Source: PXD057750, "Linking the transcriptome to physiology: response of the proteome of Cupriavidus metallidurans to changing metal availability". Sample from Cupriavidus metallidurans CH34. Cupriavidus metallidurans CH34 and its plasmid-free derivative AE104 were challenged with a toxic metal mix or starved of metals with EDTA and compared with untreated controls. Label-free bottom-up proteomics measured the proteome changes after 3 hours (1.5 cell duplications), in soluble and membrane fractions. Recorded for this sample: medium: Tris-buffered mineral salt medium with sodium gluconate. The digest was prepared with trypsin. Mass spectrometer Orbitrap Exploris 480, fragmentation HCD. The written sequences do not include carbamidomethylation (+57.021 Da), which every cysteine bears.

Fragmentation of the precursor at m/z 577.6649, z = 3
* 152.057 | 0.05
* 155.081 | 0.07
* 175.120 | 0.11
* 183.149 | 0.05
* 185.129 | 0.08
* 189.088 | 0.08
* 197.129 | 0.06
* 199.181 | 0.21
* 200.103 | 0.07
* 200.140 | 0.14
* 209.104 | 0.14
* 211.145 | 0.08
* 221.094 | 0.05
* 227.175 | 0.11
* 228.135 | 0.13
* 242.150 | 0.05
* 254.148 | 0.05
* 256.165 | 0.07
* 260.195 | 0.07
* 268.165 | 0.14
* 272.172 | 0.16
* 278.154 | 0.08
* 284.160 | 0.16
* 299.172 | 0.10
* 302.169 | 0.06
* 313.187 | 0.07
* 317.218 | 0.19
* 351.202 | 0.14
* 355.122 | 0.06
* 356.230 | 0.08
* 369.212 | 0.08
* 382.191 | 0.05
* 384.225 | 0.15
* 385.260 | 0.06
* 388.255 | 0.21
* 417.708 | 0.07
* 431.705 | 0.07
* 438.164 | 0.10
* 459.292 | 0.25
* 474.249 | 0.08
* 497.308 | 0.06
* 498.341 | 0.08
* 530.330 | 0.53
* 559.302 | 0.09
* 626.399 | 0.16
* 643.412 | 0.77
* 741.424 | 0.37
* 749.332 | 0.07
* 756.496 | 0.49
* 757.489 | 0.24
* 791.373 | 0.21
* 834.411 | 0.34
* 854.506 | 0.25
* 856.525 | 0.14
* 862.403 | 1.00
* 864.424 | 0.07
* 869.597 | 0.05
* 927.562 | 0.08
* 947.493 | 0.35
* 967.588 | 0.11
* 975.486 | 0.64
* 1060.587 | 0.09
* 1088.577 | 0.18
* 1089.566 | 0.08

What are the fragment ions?
185.129 → AI internal
199.181 → II-CO internal
200.103 → AAG internal
221.094 → YG internal
227.175 → II internal
242.150 → GAI internal
256.165 → LAA internal
260.195 → y(2)
313.187 → AAGL internal
317.218 → y(3)
388.255 → y(4)
431.705 → b(8) 2+
459.292 → y(5)
530.330 → y(6)
643.412 → y(7)
756.496 → y(8)
791.373 → b(7)
834.411 → a(8)
862.403 → b(8)
947.493 → a(9)
975.486 → b(9)
1088.577 → b(10)

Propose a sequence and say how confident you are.
LDRGEYGAIILAAAGLK
Conf.: near certain, 99%
Also possible: n/a
Looks chimeric with: STLLDQLIPR (2+, m/z 578.34): y(1) 175.120, b(2) 189.088, y(2) 272.172, b(3) 302.169, y(4) 498.341, y(5) 626.399, y(6) 741.424, y(7) 854.506, y(8) 967.588